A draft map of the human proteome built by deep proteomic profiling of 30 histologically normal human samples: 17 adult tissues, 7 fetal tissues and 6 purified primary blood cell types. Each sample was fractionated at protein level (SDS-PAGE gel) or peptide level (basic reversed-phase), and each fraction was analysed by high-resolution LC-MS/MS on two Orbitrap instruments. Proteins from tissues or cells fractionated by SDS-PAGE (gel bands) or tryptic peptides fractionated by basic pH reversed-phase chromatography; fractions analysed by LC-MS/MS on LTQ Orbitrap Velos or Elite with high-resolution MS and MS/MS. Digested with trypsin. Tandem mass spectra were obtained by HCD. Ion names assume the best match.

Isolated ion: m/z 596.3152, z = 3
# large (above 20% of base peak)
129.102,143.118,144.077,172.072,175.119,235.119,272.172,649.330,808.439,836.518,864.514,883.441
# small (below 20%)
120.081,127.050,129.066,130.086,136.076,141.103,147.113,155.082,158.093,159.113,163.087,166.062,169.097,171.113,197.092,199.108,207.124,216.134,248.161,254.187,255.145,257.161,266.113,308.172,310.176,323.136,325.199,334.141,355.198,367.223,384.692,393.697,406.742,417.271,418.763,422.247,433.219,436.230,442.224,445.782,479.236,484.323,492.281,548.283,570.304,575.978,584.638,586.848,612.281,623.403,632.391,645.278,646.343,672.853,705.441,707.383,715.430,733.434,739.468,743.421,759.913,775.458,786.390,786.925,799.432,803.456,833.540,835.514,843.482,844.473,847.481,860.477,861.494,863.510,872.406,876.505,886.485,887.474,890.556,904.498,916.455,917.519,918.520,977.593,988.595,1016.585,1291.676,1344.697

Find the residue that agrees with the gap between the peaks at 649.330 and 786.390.
Difference 137.060, in line with histidine (H) (residue mass 137.059).

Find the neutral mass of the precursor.
The expression (m/z − 1.00728) × 3 evaluates to 1785.924 Da.

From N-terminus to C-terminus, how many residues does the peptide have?
The peptide has 15 residues.

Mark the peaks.
y1 +R: 175.119
y2 +P: 272.172
y4 +FE: 548.283
y5 +T: 649.330
y6 +H: 786.390
y6(2+): 393.697
y7 +P: 883.441
y7(2+): 442.224
y11: 1291.676
y11(2+): 646.343
y13(2+) +AR: 759.913
y14(2+) +P: 808.439
b1 +(+43.01)-Q: 172.072
b7: 803.456
b8 +T: 904.498
y1-NH3: 158.093
y2-NH3: 255.145
y6-H2O(2+): 384.692
y7-H2O(2+): 433.219
y14-H2O(2+): 799.432
b3-NH3: 323.136
b4-NH3: 479.236
b8-H2O: 886.485
b8-NH3: 887.474
a1: 144.077
a7: 775.458
a8: 876.505
internal-PA-CO: 141.103
internal-PA: 169.097
internal-TP-CO: 171.113
internal-TP: 199.108
internal-PH-CO: 207.124
internal-PH: 235.119
internal-PAR: 325.199
internal-PHTFE: 612.281
internal-PARPPL: 632.391
imm(F): 120.081

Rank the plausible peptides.
(+43.01)-QPARPPLTPHTFEPR - confident

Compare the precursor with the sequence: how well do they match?
The computed m/z is 596.3164; the error is therefore -2.1 ppm.

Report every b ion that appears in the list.
b1, b7 and b8.

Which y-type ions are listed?
y1, y2, y4, y5, y6, y7, y11, y13 and y14.

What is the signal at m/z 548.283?
Peak at m/z 548.283, assigned y4: the last 4 residues (FEPR), charge 1+.